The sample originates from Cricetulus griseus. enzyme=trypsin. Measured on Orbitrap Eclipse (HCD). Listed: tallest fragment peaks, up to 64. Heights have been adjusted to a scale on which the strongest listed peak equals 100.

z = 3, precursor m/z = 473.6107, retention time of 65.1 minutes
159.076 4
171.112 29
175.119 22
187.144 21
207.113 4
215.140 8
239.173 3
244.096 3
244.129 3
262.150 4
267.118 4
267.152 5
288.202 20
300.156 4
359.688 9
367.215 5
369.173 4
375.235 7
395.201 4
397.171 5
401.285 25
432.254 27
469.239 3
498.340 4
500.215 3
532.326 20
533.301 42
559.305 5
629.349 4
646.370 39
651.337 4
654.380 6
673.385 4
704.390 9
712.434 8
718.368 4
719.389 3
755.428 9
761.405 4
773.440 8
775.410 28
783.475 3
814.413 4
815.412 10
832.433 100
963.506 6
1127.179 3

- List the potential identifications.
  TLLKDTTLTGLSR (secure, 99%)

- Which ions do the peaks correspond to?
  y1 +R at 175.119 | y2 +S at 262.150 | y3 +L at 375.235 | y4 +G at 432.254 | y5 +T at 533.301 | y5^2 at 267.152 | y9 at 963.506 | b2 +TL at 215.140 | b7 at 773.440 | b6-H2O at 654.380 | b7-H2O at 755.428 | a2 at 187.144
Another precursor seems to contribute: LGENMILR, 2+, precursor 473.26. Ions: b2 at 171.112 | y2 at 288.202 | b3 at 300.156 | y3 at 401.285 | y4 at 532.326 | y5 at 646.370 | y6 at 775.410 | y7 at 832.433